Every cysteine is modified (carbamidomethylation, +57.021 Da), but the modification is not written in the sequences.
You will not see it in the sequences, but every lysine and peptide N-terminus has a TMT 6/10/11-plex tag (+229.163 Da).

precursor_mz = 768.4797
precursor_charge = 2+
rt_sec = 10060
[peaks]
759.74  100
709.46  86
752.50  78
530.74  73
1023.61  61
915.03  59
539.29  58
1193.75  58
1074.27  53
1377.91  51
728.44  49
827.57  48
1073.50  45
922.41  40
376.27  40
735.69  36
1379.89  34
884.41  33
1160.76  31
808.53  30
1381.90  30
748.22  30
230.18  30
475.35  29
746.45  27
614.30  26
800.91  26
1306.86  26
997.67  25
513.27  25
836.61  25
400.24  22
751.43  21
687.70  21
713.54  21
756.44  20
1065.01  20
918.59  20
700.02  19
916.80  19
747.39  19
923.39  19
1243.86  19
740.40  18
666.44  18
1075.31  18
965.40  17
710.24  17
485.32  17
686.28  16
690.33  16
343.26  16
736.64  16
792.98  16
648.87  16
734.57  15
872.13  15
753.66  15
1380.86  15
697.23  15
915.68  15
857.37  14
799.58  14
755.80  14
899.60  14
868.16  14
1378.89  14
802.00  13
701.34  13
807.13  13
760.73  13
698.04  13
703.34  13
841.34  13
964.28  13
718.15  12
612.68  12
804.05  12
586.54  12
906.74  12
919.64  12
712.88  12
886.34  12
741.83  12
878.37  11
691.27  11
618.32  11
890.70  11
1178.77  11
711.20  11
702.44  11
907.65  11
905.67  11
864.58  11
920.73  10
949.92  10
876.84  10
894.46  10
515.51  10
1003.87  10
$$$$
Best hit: LGLTNVGIYK (confident)
PTMs: only the fixed ones | Chemical formula: C66[13C]8H124N14[15N]2O18 | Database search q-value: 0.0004 | Protein match: Alanine--glyoxylate aminotransferase 2, mitochondrial (Agxt2, Q64565) | Location: 203-212 | Cleavage: one end was not made by the enzyme
Fragment ions: 376.27 y1 | 539.29 y2 | 709.46 y4 | 808.53 y5 | 922.41 y6 | 1023.61 y7 | 1193.75 y9 | 343.26 b1 | 400.24 b2 | 513.27 b3 | 614.30 b4 | 728.44 b5 | 827.57 b6 | 884.41 b7 | 997.67 b8 | 1160.76 b9 | 485.32 a3 | 759.74 p-H2O(2+) | 923.39 y6 iso1

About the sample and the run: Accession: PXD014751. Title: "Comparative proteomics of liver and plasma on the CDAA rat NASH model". The sample material stems from Rattus norvegicus. Sample details: strain: Han Wistar (RjHan:WI); time: 12 weeks on diet; diet: CDAA and CSAA animals mixed in one TMT plex. Protease for the digest: trypsin. Instrument: Orbitrap Fusion Lumos (fragmentation by CID). Fragment m/z values are accurate only to about 0.5.